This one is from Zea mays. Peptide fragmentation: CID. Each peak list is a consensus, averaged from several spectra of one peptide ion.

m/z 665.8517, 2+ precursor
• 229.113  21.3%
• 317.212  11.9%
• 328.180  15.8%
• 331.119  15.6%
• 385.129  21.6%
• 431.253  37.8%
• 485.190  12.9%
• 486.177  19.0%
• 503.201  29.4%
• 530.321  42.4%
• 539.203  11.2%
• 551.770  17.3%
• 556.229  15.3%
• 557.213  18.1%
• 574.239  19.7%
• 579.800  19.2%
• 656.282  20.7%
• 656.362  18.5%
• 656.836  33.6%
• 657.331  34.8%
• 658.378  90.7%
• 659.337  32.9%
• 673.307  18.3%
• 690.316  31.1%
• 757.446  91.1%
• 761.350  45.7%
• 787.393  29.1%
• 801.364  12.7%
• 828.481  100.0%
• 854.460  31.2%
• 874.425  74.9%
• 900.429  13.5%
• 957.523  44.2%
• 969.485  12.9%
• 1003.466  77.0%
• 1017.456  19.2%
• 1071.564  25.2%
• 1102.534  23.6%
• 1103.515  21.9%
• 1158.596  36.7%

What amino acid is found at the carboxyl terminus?
Residue: lysine (K).

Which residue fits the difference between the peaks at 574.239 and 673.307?
Measured gap 99.068 versus residue mass 99.068: a match to valine (V).

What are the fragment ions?
y3 317.21, internal SNE 331.12, y4 431.25, b5-H2O 485.19, b5-NH3 486.18, b5 503.20, y5 530.32, b6-H2O 556.23, b6-NH3 557.21, b6 574.24, y11++ 579.80, b7-NH3 656.28, precursor-H2O++ 656.84, precursor-NH3++ 657.33, y6 658.38, b7 673.31, y7 757.45, b8 801.36, y8 828.48, b9 900.43, y9 957.52, y10 1071.56, y11 1158.60

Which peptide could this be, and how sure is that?
TASNEAVQVNIGK
Confidence: very strong, 99%

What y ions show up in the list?
y3, y4, y5, y6, y7, y8, y9, y10 and y11.